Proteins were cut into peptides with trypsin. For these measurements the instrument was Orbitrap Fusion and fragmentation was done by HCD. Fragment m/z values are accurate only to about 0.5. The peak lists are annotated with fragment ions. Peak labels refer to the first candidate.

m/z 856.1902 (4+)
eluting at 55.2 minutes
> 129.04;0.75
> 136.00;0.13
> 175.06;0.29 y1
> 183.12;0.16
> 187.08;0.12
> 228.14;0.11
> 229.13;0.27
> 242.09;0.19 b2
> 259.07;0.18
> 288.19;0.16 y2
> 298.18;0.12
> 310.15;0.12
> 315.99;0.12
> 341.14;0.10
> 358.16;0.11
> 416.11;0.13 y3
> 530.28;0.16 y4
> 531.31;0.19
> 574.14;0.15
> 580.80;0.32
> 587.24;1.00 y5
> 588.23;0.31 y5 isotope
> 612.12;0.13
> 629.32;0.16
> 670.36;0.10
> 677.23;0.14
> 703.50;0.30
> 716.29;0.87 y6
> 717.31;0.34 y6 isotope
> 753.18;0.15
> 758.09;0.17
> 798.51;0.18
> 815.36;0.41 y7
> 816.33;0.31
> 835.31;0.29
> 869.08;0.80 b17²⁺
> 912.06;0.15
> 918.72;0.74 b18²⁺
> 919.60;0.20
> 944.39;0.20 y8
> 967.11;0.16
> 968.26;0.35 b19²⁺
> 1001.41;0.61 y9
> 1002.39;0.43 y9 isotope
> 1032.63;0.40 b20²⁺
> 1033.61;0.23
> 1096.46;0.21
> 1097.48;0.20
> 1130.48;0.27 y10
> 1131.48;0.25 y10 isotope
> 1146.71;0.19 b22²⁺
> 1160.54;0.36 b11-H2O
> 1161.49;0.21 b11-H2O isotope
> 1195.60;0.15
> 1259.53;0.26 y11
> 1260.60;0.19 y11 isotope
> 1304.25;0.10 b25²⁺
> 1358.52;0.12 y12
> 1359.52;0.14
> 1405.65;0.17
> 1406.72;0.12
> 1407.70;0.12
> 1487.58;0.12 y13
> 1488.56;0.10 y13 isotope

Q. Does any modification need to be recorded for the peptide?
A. No, there is none to report.

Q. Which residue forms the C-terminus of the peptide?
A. Arginine, i.e. R.

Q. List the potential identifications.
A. IKPGTNHVAFISAQNTGVVEVEEGEVEGNQLR (secure)

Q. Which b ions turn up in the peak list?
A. b2, b17, b18, b19, b20, b22 and b25.

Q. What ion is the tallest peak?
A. m/z 587.24 is assigned as y5, that is, the last 5 residues (GNQLR), charge 1+.

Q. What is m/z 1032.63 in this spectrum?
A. Ion b20²⁺ is the peak at m/z 1032.63: the first 20 residues (IKPGTNHVAFISAQNTGVVE), charge 2+.